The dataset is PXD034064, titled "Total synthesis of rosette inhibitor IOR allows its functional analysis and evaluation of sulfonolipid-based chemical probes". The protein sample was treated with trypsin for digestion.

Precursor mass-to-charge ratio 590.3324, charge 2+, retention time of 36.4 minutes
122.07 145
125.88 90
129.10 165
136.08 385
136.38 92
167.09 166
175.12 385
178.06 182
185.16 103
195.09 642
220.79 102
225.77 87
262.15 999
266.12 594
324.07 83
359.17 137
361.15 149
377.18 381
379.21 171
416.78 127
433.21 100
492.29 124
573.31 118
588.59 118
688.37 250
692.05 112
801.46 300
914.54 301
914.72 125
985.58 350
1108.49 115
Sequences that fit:
1) GHALLVGVGGSGR: 99%
PTMs: none
Theoretical neutral mass: 1178.6520 Da
Error: -1.5 ppm
Explained intensity: 49%
Backbone bonds with an ion: 6 of 12
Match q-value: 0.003
Peak identities: 175.12 = y(1), 433.21 = y(5), 688.37 = y(8), 801.46 = y(9), 914.54 = y(10), 985.58 = y(11), 195.09 = b(2), 266.12 = b(3), 379.21 = b(4), 492.29 = b(5), 359.17 = y(4)-NH3, 167.09 = a(2)